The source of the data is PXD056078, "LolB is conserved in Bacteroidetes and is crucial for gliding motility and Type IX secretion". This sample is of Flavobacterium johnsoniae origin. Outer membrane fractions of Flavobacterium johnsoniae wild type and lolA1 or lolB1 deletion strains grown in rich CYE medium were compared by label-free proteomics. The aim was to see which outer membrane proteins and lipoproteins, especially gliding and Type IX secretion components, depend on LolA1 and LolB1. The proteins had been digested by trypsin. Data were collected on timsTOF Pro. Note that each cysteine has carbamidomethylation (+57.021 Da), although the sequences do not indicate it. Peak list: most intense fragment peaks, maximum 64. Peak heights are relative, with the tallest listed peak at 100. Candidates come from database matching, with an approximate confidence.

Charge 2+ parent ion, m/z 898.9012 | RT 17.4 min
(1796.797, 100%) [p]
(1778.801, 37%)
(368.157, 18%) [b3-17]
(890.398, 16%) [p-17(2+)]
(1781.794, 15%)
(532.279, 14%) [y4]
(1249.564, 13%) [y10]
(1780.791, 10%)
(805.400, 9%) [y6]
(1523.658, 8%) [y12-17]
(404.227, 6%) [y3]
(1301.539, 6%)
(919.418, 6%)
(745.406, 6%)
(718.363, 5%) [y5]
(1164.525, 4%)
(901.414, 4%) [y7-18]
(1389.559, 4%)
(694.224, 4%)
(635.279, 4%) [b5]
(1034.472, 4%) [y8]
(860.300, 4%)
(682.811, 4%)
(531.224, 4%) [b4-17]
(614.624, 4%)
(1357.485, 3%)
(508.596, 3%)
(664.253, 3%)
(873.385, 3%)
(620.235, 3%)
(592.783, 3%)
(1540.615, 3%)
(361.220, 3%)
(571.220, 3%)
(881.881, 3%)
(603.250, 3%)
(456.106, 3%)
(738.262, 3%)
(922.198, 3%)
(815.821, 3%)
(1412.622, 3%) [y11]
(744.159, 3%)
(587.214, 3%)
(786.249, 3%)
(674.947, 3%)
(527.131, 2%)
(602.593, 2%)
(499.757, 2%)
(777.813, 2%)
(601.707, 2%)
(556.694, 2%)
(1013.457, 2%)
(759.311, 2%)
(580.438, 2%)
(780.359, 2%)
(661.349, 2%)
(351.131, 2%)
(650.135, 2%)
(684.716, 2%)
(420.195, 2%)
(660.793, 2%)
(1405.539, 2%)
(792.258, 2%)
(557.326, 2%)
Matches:
  QQQYSQDNSWQQTR: 99%
Modifications: none; Chemical formula: C74H109N25O28; Theoretical neutral mass: 1795.7874 Da; Precursor error: +0.3 ppm; Intensity explained: 51%; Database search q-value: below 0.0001; Observed mass: 1795.788 Da